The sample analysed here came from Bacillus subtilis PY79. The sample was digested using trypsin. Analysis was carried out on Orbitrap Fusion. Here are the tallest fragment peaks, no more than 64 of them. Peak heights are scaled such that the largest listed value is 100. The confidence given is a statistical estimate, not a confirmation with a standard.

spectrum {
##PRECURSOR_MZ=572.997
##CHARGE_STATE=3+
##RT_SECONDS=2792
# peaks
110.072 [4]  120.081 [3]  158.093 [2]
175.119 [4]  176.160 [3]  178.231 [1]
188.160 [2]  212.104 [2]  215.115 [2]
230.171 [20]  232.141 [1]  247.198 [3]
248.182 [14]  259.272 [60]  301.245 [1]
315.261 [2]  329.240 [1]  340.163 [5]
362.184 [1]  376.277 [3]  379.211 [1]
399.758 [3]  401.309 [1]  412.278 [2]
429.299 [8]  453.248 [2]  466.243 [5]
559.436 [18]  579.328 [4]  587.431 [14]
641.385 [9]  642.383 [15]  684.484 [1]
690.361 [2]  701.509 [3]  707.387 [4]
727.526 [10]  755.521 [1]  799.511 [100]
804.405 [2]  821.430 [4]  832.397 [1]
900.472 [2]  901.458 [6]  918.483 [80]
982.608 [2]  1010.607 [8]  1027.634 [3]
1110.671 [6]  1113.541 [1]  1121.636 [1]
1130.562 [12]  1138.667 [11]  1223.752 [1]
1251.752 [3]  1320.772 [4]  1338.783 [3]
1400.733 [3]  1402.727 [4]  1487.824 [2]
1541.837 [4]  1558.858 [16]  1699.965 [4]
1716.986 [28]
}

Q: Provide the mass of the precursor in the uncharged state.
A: 1715.969 Da, calculated as (m/z − 1.00728) × 3.

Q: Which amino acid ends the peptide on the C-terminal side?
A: Arginine (R).

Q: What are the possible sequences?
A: [+229.1629]-K[+229.1629]PDPNQLSFGR
Confidence: secure, 99%
Other candidates: none found

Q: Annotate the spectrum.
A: 799.511 -> b3+, 918.483 -> y8+, 1716.986 -> precursor+, 230.171 -> cleaved tag, 559.436 -> a1+, 587.431 -> b1+, 1130.562 -> y10+, 1138.667 -> b6+, 1010.607 -> b5+, 901.458 -> y8-NH3+, 1110.671 -> a6+, 340.163 -> int(PNQ), 466.243 -> y4+, 579.328 -> y5+, 175.119 -> y1+, 707.387 -> y6+, 1320.772 -> b8-H2O+, 821.430 -> y7+, 1338.783 -> b8+, 1251.752 -> b7+, 120.081 -> F immonium, 900.472 -> y8-H2O+, 212.104 -> int(PN), 158.093 -> y1-NH3+, 690.361 -> y6-NH3+, 982.608 -> a5+, 804.405 -> y7-NH3+, 453.248 -> int(PNQL), 215.115 -> y2-NH3+, 362.184 -> y3-NH3+, 379.211 -> y3+, 1223.752 -> a7+, 1121.636 -> b6-NH3+, 684.484 -> b2+, 1113.541 -> y10-NH3+, 232.141 -> y2+

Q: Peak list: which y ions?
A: y1, y2, y3, y4, y5, y6, y7, y8 and y10.

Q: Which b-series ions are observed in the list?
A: b1, b2, b3, b5, b6, b7 and b8.

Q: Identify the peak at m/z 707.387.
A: Ion y6+ is the peak at m/z 707.387: the last 6 residues (QLSFGR), charge 1+.

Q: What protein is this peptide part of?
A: Branched-chain-amino-acid aminotransferase 2 (ilvK, P39576), residues 17 to 27.